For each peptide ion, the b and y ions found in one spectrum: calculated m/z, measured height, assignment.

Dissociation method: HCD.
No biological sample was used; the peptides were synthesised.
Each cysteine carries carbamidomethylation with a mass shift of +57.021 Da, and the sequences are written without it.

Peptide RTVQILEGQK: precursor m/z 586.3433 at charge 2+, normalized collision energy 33
(147.113;899) "y1", (275.171;140) "y2", (299.687;30) "b5²⁺", (332.193;699) "y3", (357.224;140) "b3", (420.751;50) "b7²⁺"
(461.235;270) "y4", (485.283;470) "b4", (574.320;220) "y5", (598.367;899) "b5", (687.404;60) "y6", (711.451;739) "b6"
(840.494;999) "b7", (897.515;729) "b8", (914.531;170) "y8", (1025.574;549) "b9"

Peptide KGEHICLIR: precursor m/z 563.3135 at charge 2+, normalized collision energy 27
(175.119;410) "y1", (186.124;60) "b2", (288.203;90) "y2", (315.166;150) "b3", (401.287;50) "y3", (406.234;300) "y6²⁺"
(452.225;220) "b4", (470.755;130) "y7²⁺", (499.266;999) "y8²⁺", (561.318;400) "y4", (565.309;200) "b5", (674.402;430) "y5"
(811.461;350) "y6", (940.503;150) "y7", (951.508;230) "b8", (997.525;509) "y8"

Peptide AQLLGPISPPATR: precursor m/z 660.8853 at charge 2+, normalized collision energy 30
(175.119;20) "y1", (200.103;579) "b2", (313.187;480) "b3", (419.743;60) "y8²⁺", (426.271;40) "b4", (444.257;10) "y4"
(448.253;30) "y9²⁺", (483.293;40) "b5", (541.309;250) "y5", (561.338;20) "y11²⁺", (628.341;200) "y6", (741.425;30) "y7"
(838.478;569) "y8", (895.500;999) "y9", (1008.584;330) "y10", (1121.668;140) "y11"

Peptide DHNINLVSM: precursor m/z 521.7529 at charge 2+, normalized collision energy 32
(150.058;679) "y1", (237.090;999) "y2", (253.093;240) "b2", (297.635;70) "b5²⁺", (336.159;10) "y3", (354.177;20) "b6²⁺"
(367.136;290) "b3", (480.220;310) "b4", (594.263;749) "b5", (707.347;929) "b6", (806.416;210) "b7", (893.448;30) "b8"

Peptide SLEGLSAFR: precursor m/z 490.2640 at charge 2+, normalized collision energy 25
(175.119;50) "y1", (201.123;999) "b2", (297.174;20) "y5²⁺", (322.187;120) "y2", (330.166;150) "b3", (387.187;90) "b4"
(390.206;60) "y7²⁺", (393.224;170) "y3", (446.748;40) "y8²⁺", (480.257;539) "y4", (500.271;30) "b5", (593.341;110) "y5"
(650.362;689) "y6", (779.405;979) "y7"

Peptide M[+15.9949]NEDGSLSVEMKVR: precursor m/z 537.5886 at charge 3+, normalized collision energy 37
(175.119;340) "y1", (262.086;130) "b2", (267.165;30) "y4²⁺", (274.187;180) "y2", (381.221;160) "y6²⁺", (391.128;100) "b3"
(402.282;190) "y3", (424.737;120) "y7²⁺", (481.279;130) "y8²⁺", (506.155;30) "b4", (533.323;559) "y4", (553.305;110) "y10²⁺"
(662.365;999) "y5", (761.434;460) "y6", (848.466;939) "y7", (961.550;220) "y8", (1048.582;50) "y9", (1220.630;40) "y11"

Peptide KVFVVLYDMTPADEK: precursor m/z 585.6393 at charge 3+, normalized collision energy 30
(147.113;210) "y1", (228.171;50) "b2", (276.155;120) "y2", (280.140;180) "y5²⁺", (330.664;30) "y6²⁺", (375.239;30) "b3"
(391.182;90) "y3", (462.219;60) "y4", (474.307;130) "b4", (559.272;999) "y5", (573.376;370) "b5", (660.320;310) "y6"
(686.460;470) "b6", (791.360;170) "y7", (849.523;50) "b7", (906.387;310) "y8", (964.550;310) "b8", (1069.451;120) "y9"
(1095.591;70) "b9"

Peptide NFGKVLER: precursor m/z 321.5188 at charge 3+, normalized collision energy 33
(175.119;869) "y1", (209.126;30) "y3²⁺", (304.162;999) "y2", (322.708;40) "y5²⁺", (351.219;100) "y6²⁺", (417.246;819) "y3"
(516.314;859) "y4", (644.409;60) "y5", (701.430;110) "y6"